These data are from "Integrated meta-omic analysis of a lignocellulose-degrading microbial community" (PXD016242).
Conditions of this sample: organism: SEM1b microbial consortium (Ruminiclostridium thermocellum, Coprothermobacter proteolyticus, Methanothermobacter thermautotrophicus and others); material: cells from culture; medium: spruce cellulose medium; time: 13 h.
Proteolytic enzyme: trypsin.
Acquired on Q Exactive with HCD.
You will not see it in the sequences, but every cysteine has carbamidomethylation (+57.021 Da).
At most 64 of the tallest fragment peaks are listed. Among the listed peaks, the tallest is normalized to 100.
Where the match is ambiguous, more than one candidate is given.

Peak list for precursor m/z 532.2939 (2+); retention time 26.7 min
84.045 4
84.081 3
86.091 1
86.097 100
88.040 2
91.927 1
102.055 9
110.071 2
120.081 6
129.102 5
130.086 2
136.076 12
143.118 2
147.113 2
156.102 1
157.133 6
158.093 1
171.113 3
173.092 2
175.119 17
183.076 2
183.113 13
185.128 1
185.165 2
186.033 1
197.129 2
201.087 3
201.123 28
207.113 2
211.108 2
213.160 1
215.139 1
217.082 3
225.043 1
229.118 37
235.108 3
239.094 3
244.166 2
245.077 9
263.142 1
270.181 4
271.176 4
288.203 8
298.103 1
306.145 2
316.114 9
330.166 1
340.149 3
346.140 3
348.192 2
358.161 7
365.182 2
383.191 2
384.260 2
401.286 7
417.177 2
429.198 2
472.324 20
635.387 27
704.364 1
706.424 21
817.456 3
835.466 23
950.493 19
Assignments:
175.119,y1
288.203,y2
401.286,y3
472.324,y4
635.387,y5
706.424,y6
835.466,y7
950.493,y8
229.118,b2
358.161,b3
429.198,b4
158.093,y1-NH3
271.176,y2-NH3
384.260,y3-NH3
817.456,y7-H2O
211.108,b2-H2O
340.149,b3-H2O
201.123,a2
330.166,a3
157.133,int(AI-CO)
173.092,int(EA-CO)
183.076,int(EA-H2O)
185.128,int(AI)
201.087,int(EA)
207.113,int(AY-CO)
217.082,int(DE-CO)
235.108,int(AY)
245.077,int(DE)
298.103,int(DEA-H2O)
306.145,int(AYA)
316.114,int(DEA)
348.192,int(YAI)
84.045,immonium E-H2O
86.097,immonium L/I
88.040,immonium D
102.055,immonium E
136.076,immonium Y
Sequence: IDEAYAILR (0.90); or LDEAYAILR (0.10)
These differ only by I and L, which have the same mass.
PTMs: none | Calculated monoisotopic mass: 1062.5710 Da | Mass error: +2.1 ppm | Intensity explained: 85% | Residues the ladder does not order: none